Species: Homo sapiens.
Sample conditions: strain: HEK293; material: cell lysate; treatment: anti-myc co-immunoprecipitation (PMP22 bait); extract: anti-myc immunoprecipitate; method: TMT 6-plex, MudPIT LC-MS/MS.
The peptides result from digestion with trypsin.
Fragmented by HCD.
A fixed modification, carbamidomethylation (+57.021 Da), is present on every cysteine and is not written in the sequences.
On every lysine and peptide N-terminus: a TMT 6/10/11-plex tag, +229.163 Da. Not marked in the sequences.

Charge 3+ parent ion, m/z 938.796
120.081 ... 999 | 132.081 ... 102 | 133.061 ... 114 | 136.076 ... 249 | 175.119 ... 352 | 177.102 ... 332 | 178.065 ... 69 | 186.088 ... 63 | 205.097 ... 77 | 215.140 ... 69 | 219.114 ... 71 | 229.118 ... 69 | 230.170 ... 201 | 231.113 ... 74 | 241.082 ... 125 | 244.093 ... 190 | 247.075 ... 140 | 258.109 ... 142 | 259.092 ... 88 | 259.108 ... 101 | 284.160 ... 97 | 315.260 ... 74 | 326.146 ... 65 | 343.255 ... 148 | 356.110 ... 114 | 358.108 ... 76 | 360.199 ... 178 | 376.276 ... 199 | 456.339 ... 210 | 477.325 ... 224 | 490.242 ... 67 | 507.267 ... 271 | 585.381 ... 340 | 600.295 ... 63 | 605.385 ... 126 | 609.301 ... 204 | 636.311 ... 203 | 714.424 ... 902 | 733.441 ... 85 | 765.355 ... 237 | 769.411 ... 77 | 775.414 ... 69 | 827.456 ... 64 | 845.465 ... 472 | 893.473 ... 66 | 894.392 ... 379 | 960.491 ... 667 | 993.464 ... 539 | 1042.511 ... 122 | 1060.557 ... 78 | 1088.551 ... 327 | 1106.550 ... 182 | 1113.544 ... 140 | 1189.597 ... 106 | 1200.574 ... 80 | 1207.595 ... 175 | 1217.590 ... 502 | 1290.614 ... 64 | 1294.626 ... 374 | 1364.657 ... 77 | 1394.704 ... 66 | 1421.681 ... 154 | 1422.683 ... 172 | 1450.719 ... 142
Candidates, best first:
  LLEEMDQEFGVSTLVEEEFGQR	high
PTMs: only the fixed ones | Share of listed intensity explained: 79% | Bonds covered: 20 of 21 | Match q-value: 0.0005 | Source protein: U4/U6.U5 tri-snRNP-associated protein 1 (SART1, O43290) | Protein positions: 223-244 | Measured neutral mass: 2813.366 Da
Peak annotations:
* 120.08 = imm. F
* 175.12 = y1
* 177.10 = int. FG-28
* 186.09 = int. GQ
* 205.10 = int. FG
* 215.14 = int. TL
* 229.12 = int. VE
* 230.17 = whole tag
* 241.08 = int. EE-18
* 244.09 = int. DQ
* 247.08 = int. MD
* 258.11 = int. QE
* 259.09 = int. EE
* 315.26 = a1
* 343.26 = b1
* 360.20 = y3
* 456.34 = b2
* 490.24 = y4-17
* 507.27 = y4
* 585.38 = b3
* 636.31 = y5
* 714.42 = b4
* 765.36 = y6
* 827.46 = b5-18
* 845.47 = b5
* 894.39 = y7
* 960.49 = b6
* 993.46 = y8
* 1060.56 = a7
* 1088.55 = b7
* 1106.55 = y9
* 1189.60 = a8
* 1200.57 = b8-17
* 1207.60 = y10
* 1217.59 = b8
* 1294.63 = y11
* 1364.66 = b9
* 1421.68 = b10
* 1422.68 = b10 isotope
* 1450.72 = y13